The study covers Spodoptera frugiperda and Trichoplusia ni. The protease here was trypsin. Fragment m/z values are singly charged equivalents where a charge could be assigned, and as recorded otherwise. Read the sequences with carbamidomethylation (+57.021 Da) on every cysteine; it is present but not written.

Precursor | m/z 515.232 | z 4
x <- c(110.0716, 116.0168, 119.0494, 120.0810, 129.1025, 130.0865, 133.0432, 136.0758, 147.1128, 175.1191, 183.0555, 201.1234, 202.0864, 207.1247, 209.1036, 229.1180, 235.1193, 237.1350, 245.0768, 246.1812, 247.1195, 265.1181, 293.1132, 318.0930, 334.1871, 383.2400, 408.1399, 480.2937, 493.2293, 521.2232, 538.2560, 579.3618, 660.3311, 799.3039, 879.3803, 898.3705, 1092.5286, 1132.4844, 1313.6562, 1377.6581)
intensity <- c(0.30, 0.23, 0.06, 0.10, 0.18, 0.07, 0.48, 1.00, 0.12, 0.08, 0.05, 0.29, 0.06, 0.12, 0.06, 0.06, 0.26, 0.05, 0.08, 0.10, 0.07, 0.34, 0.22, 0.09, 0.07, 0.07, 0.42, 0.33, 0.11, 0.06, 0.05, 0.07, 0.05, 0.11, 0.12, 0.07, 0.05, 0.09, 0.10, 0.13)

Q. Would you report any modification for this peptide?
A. Yep: oxidation on M11.

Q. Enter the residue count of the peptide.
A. 17 amino acid residues.

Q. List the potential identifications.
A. YEDICPSTHNM(ox)DVPHVK
P(correct): 99%

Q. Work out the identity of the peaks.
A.
110.0716  immonium H
129.1025  y1-H2O
130.0865  y1-NH3
133.0432  immonium C(cam)
136.0758  immonium Y
147.1128  y1
201.1234  int(DI-CO)
207.1247  int(PH-CO)
229.1180  int(DI)
235.1193  int(PH)
237.1350  int(HV)
245.0768  int(ED)
246.1812  y2
265.1181  a2
293.1132  b2
334.1871  int(VPH)
383.2400  y3
408.1399  b3
480.2937  y4
493.2293  a4
521.2232  b4
538.2560  y9-NH3(2+)
579.3618  y5
1092.5286  y9
1313.6562  y12-CH4SO
1377.6581  y12